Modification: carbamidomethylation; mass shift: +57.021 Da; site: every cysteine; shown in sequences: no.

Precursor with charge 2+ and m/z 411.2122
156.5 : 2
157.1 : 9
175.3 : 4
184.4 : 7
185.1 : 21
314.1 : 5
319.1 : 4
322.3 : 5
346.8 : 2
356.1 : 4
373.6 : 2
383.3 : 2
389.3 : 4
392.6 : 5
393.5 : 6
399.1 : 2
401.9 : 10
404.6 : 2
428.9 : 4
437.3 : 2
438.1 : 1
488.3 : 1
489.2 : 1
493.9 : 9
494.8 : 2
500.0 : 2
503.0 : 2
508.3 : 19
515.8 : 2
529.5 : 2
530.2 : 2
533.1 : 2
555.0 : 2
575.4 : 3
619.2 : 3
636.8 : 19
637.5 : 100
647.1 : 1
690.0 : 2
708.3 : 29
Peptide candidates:
* IAEDAFR (confidence 0.99)
Precursor error: +2.3 ppm
Share of listed intensity explained: 67%
Cleavages seen: 5 of 6
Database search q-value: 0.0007
Source protein: Lactaldehyde reductase (C8U37_110110, A0A2T5IK45)
Precursor neutral mass: 820.410 Da
Order not shown by the fragments: D4-A5
Fragment annotation: y5+ 637.5; y6+ 708.3; b2+ 185.1; y4+ 508.3; prec-H2O++ 401.9; a2+ or y1-H2O+ 157.1; b3+ 314.1; y2+ 322.3; y1+ 175.3; y5++ 319.1

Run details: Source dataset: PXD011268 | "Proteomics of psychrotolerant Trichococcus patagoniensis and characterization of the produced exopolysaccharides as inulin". Species of origin: Trichococcus patagoniensis. Conditions of this sample: strain: DSM 18806T; material: cells; treatment: growth at 30 °C; extract: French press lysate, in-gel tryptic digest; fraction: gel slice b. Proteins were cut into peptides with trypsin. Instrument = LTQ Orbitrap; fragmentation = CID. Fragment tolerance: 0.5 m/z.